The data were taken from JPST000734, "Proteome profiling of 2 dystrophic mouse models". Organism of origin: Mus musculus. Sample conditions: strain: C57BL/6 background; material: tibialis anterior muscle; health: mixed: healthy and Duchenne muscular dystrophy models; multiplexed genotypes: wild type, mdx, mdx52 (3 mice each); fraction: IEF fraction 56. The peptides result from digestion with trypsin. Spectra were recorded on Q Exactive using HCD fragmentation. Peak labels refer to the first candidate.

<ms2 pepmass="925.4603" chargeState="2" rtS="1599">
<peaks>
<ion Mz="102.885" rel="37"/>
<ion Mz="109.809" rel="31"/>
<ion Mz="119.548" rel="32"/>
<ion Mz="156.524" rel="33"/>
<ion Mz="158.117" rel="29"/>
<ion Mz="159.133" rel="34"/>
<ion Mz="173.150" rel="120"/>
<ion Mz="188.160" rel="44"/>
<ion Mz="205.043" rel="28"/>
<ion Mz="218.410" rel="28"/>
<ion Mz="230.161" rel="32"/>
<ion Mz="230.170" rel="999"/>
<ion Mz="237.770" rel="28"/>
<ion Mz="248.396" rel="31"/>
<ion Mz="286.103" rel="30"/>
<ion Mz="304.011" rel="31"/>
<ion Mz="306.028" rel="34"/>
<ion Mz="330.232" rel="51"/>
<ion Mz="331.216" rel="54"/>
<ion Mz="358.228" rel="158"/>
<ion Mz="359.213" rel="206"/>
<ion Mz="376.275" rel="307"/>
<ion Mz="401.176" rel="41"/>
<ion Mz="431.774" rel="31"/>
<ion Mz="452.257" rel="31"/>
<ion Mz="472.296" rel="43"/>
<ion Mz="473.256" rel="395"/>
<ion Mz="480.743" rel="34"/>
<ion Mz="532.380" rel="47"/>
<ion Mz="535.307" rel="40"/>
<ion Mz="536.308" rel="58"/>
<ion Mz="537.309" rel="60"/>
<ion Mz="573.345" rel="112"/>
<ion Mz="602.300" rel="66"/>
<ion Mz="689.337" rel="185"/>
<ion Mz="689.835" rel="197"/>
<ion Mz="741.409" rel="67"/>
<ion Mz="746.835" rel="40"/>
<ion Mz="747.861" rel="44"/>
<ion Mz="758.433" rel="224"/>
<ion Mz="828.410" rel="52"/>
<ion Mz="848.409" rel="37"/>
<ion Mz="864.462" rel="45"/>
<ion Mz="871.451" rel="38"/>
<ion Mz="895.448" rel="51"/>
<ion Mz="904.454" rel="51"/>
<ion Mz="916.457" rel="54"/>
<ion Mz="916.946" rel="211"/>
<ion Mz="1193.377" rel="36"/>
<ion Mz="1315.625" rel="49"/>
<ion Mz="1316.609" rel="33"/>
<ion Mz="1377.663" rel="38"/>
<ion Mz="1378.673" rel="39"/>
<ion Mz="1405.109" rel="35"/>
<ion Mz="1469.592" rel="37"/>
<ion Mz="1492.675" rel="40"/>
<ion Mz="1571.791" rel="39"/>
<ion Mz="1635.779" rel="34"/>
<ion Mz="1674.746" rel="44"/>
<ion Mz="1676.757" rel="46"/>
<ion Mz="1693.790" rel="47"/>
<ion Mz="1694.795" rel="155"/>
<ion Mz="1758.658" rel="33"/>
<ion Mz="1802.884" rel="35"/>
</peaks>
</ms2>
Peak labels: cleaved tag at 230.17, a1+ at 330.23, b1+ at 358.23, y1+ at 376.28, b2+ at 473.26, y2+ at 536.31, b3+ at 602.30, y8++ at 689.34, y8++ 13C at 689.84, y4+ at 828.41, b5-H2O+ at 848.41, p-H2O++ at 916.46, p-NH3++ at 916.95, y8+ at 1377.66, y8+ 13C at 1378.67, y9+ at 1492.68
What it could be: {"[+229.1629]-QDEYTRYEC[+57.0215]K[+229.1629]": "98%"}
Modifications: a TMT 6/10/11-plex tag on the N-terminus, carbamidomethylation on C9 and a TMT 6/10/11-plex tag on K10
Elemental formula: C74[13C]8H126N18[15N]2O26S
Calculated monoisotopic mass: 1848.9082 Da
Bonds covered: 6 of 9
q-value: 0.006
Protein match: Titin (Ttn, A2ASS6)
Protein positions: 8207-8216
Organism: Mus musculus